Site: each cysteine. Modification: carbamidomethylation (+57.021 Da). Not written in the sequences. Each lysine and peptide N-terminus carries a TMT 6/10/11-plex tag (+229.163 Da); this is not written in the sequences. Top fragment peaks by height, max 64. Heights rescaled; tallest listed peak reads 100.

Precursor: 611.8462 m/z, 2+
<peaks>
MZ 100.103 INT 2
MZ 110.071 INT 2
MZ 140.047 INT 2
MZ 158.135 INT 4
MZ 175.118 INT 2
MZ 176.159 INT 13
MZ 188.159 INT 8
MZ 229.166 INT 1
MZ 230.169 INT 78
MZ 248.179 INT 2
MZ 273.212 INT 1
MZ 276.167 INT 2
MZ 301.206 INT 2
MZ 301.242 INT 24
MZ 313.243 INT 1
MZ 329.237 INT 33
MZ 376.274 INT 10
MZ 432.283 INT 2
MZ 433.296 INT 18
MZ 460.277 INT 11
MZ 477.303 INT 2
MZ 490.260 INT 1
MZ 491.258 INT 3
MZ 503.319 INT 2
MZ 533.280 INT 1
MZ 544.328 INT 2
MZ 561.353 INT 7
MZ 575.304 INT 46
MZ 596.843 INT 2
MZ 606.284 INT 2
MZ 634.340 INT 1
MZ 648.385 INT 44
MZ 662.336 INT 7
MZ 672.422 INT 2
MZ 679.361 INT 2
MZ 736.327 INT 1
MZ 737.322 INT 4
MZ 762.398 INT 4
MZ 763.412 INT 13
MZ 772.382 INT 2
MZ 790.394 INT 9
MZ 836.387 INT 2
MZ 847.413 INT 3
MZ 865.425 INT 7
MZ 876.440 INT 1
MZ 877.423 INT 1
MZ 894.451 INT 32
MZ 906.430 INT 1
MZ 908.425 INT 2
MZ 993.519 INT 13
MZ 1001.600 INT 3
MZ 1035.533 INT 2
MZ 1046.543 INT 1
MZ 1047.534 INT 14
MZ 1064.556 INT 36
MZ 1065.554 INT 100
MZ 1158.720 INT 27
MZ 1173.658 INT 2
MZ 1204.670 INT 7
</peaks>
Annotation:
376.27 y1
433.30 y2
561.35 y3
648.39 y4
763.41 y5
894.45 y6
329.24 b1
460.28 b2
575.30 b3
662.34 b4
790.39 b5
847.41 b6
544.33 y3-NH3
876.44 y6-H2O
877.42 y6-NH3
772.38 b5-H2O
301.24 a1
432.28 a2
634.34 a4
762.40 a5
230.17 whole tag
First choice: VMDSQGK
How sure: confident, 99%
Modified residues: only the fixed ones
Calculated mass: 1221.6793 Da
Precursor mass error: -1.2 ppm
Cleavages seen: 6 of 6
Source protein: Calponin-homology (CH) domain-containing protein (NEMVEDRAFT_v1g239614, A7RNL3)
Position in protein: 1137-1143
Stretches of unproven order: none

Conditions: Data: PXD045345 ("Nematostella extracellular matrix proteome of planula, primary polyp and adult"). The sample was taken from Nematostella vectensis. Conditions of this sample: material: decellularized mesoglea (extracellular matrix). Protease: trypsin. Acquisition was done on Q Exactive.